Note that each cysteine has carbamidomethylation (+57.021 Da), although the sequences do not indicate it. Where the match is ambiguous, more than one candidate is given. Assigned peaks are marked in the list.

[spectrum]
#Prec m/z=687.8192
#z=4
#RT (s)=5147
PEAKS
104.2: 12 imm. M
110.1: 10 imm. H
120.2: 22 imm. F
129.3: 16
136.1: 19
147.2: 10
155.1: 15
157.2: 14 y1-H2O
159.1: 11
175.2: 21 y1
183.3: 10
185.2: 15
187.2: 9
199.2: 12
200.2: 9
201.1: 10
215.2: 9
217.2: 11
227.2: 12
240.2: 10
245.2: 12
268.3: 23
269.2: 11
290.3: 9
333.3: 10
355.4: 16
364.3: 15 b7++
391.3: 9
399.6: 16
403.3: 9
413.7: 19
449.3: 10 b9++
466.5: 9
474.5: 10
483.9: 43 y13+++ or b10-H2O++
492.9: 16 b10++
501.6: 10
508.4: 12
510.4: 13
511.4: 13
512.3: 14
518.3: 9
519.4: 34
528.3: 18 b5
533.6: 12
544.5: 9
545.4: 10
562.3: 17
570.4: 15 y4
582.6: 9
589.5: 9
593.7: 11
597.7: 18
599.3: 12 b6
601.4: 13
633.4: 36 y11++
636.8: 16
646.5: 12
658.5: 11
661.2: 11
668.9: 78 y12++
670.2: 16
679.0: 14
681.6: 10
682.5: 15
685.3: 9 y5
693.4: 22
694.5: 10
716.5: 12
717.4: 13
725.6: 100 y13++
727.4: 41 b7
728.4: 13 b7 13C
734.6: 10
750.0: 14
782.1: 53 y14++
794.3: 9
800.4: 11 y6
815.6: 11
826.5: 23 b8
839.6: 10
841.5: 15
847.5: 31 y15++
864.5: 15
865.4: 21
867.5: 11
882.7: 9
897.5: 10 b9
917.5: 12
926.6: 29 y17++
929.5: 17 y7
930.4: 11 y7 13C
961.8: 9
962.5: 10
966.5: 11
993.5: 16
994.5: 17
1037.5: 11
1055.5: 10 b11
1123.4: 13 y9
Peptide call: TMSHAAQVASAMILAAAGHEDDFM[+15.9949]TR
Estimated probability: 99%
Chemical formula: C114H182N34O39S3
Precursor mass error: +0.4 ppm
Matched intensity: 43%
Backbone bonds with an ion: 17 of 25
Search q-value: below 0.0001
From protein: Putative major capsid protein (SPN3US_0075, G5DEG8)
Position in protein: 68-93
Measured neutral mass: 2747.248 Da
Residues the ladder does not order: T1-A5, G18-H19, F23-T25

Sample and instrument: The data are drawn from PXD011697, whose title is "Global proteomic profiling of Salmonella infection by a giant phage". Organism: Salmonella phage SPN3US. The sample: material: cells; medium: M9CA medium with glucose. Proteins were proteolysed with trypsin. Which instrument? Orbitrap Fusion Lumos. MS2 resolution: low (0.5 m/z tolerance).